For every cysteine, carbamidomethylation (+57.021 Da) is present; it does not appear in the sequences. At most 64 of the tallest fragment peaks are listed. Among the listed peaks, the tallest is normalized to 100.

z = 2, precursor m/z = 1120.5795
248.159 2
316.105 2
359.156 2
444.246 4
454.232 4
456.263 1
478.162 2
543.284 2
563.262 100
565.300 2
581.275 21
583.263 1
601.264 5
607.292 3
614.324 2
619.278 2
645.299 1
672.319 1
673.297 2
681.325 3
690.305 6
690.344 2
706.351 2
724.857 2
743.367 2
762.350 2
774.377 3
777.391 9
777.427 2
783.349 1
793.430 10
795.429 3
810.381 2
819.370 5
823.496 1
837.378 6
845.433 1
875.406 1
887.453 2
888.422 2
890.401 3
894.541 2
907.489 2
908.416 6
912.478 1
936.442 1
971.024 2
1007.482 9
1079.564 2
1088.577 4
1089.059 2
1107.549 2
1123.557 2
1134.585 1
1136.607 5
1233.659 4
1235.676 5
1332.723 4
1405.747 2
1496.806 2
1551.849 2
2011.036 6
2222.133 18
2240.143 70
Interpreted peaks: 248.159 y2 | 359.156 b4 | 454.232 b5-H2O | 563.262 y4-H2O | 581.275 y4 | 601.264 b6-H2O | 619.278 b6 | 690.305 b7 | 793.430 y6 | 819.370 b8-H2O | 837.378 b8 | 890.401 b9-H2O | 908.416 b9 | 1007.482 b10 | 1088.577 p-CH4SO^2 | 1134.585 y9 | 1233.659 y10 | 1332.723 y11 | 1496.806 b15-CH4SO | 2240.143 p
Candidate sequences:
1) TEAGLM(ox)AFAVVNQVLVWM(ox)TK (0.99)
Precursor mass error: +2.8 ppm | Intensity explained: 69% | Backbone bonds with an ion: 10 of 19 | Protein match: Low-density lipoprotein receptor-related protein 2-like isoform X2 (LOC113072713, A0A6P6MYQ4) | Position in protein: 1068-1087 | Measured neutral mass: 2239.144 Da | Order not fixed by the main ion series: T1-G4, L5-M6, N12-V14, L15-V16, W17-M18, T19-K20

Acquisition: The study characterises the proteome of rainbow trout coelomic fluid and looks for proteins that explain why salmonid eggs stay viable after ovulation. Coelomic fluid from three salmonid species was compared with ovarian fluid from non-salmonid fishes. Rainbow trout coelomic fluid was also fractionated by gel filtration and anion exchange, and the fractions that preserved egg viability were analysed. Digested with trypsin. Data acquired on timsTOF Pro.